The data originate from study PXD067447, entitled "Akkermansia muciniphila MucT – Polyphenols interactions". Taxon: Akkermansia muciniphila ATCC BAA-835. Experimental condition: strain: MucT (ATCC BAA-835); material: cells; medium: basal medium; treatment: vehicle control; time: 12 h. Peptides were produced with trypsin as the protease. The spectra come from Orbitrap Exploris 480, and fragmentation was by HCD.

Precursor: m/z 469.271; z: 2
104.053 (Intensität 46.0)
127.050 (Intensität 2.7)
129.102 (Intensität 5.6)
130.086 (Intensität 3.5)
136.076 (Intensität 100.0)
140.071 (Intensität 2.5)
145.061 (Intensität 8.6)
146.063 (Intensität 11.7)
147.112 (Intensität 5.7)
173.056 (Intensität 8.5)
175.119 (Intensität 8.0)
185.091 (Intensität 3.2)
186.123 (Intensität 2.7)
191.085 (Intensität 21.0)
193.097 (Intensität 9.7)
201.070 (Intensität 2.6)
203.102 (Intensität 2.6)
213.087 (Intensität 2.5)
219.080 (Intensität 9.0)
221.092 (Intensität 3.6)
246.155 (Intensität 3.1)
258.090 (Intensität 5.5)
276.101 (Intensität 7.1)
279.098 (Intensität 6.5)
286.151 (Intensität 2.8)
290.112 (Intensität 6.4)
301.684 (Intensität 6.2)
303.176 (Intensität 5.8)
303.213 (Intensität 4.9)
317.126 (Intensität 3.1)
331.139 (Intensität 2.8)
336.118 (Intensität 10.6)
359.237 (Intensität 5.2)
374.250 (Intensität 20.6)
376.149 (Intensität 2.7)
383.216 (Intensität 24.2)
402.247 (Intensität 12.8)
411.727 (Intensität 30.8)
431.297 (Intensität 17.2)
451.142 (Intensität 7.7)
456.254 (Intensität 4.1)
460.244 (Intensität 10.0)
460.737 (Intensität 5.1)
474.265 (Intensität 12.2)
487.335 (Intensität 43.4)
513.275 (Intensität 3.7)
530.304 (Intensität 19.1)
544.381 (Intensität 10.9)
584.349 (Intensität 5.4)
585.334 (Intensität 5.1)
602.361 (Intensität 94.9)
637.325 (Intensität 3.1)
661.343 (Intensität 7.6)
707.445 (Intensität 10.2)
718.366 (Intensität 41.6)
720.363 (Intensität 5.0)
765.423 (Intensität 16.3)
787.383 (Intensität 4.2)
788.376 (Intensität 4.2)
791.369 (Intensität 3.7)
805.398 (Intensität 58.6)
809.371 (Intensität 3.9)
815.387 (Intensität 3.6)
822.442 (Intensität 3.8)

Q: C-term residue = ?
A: The residue is lysine (K).

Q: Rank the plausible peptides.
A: ETYLGKVK (0.98)

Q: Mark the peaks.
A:
147.112 y1
431.297 y4
544.381 y5
707.445 y6
129.102 y1-H2O
130.086 y1-NH3
213.087 b2-H2O
376.149 b3-H2O
203.102 a2
136.076 immonium Y
Likely also present: DGYDLARK (2+, m/z 469.24): b2 173.056, y2 303.213, b3 336.118, y3 374.250, b4 451.142, y4 487.335, y5 602.361, y6 765.423, b7 791.369, y7 822.442